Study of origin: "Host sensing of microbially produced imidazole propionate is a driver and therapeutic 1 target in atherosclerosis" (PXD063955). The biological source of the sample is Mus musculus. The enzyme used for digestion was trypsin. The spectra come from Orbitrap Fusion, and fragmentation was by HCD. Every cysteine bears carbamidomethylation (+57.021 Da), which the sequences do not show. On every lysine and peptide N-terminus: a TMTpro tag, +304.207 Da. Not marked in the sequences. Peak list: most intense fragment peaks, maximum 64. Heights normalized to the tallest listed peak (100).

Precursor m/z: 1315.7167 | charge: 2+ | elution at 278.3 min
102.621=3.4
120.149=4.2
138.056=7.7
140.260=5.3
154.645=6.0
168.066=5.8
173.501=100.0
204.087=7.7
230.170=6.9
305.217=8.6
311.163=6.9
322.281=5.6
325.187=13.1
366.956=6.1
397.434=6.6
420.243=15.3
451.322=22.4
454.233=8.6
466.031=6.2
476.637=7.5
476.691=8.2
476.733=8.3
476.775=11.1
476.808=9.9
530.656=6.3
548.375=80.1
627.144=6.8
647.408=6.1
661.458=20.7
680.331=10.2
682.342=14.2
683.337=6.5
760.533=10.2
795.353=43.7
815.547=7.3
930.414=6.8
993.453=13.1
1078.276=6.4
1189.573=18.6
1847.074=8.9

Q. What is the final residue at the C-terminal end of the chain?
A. Lysine, K.

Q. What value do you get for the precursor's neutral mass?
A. In daltons, 2629.419, from (m/z − 1.00728) × 2.

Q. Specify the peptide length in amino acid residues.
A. A total of 18 residues.

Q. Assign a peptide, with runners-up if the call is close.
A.
* DMEDPTPVPNIEEVVLPK	very high

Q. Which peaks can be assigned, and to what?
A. 305.22 tag ion | 325.19 int(PNI) | 420.24 b1 | 451.32 y1 | 454.23 int(PNIE) | 548.38 y2 | 661.46 y3 | 680.33 b3 | 682.34 int(PNIEEV) | 760.53 y4 | 795.35 b4 | 993.45 b6 | 1189.57 b8

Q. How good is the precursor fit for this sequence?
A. m/z calculated: 1315.7158. Resulting error: +0.7 ppm.